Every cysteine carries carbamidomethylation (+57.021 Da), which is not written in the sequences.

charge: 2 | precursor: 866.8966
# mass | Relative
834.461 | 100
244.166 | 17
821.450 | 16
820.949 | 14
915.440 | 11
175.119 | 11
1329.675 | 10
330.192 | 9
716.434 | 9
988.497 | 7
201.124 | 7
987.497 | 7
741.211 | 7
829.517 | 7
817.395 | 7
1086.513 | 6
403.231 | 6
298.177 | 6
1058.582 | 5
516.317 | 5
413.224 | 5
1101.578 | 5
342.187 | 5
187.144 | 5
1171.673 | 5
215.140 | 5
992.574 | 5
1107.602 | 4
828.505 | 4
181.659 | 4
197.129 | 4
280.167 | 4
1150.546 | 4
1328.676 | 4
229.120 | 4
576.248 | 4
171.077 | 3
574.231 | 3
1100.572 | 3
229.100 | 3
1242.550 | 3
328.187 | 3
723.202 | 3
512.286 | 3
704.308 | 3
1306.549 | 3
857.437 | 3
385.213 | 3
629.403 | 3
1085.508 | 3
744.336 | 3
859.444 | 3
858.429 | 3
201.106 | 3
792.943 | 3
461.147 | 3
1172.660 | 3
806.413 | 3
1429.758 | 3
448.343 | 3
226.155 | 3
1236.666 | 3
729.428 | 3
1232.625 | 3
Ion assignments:
* 175.119 = y(1)
* 915.440 = y(7)
* 1306.549 = y(10)
* 229.120 = b(2)
* 328.187 = b(3)
* 1242.550 = y(10)-CH4SO
* 744.336 = y(12)-NH3²⁺
* 201.124 = a(2)
Putative peptide: DLVVDM(ox)EPFFDAYR
Estimated probability: 90%
Molecular formula: C79H113N17O25S; Intensity explained: 11%; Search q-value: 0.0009; Source protein: succinate dehydrogenase (sdhB, O53371); Protein positions: 130-143; Residues whose order the peaks leave open: D1-L2, D5-E7, P8-Y13
Probably mixed in: LTTSPMLAVLQCGDPK, charge 2, m/z 865.95; its peaks: b(2) 215.140, y(2) 244.166, y(5) 576.248, y(6) 704.308, y(7) 817.395, y(9) 987.497, y(12) 1328.676

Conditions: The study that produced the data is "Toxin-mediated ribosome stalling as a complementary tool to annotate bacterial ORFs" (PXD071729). Taxon: Mycobacterium tuberculosis H37Rv. Digest: trypsin. Instrument | Orbitrap Eclipse.